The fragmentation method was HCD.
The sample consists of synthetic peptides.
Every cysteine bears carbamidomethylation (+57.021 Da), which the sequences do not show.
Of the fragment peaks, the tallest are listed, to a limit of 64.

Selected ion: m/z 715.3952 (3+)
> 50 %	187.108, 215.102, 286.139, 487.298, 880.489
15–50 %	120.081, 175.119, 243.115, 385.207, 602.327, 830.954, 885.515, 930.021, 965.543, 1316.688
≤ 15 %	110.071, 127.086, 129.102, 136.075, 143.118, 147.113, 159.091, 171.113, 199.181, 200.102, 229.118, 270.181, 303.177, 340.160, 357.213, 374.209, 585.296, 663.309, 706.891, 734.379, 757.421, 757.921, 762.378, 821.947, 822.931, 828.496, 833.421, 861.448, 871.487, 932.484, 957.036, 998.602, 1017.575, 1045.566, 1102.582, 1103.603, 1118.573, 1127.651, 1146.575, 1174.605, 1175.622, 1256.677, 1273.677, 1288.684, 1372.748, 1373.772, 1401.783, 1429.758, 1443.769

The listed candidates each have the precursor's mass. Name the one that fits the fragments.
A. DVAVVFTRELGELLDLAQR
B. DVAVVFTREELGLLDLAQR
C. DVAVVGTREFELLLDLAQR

Option: B; peptide: DVAVVFTREELGLLDLAQR. How many b and y ions match? 19 for A, 22 for B and 15 for C.

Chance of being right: 0.99
Marked peaks: 187.108 a2, 880.489 y15(2+), 286.139 b3, 215.102 b2, 487.298 y4, 965.543 y17(2+), 830.954 y14(2+), 930.021 y16(2+), 602.327 y5, 885.515 y8, 175.119 y1, 385.207 b4, 120.081 imm(F), 1316.688 b12, 143.118 VA-28 internal, 998.602 y9, 1146.575 b10, 374.209 y3, 757.921 y13(2+) isotope, 171.113 VA internal, 757.421 y13(2+), 1256.677 y11, 1429.758 b13, 357.213 a4, 871.487 y15-18(2+), 270.181 VAV internal, 303.177 y2, 1288.684 a12, 706.891 y12(2+), 1127.651 y10, 957.036 y17-17(2+), 229.118 LD internal, 821.947 y14-18(2+), 585.296 y5-17, 828.496 y7, 200.102 AQ internal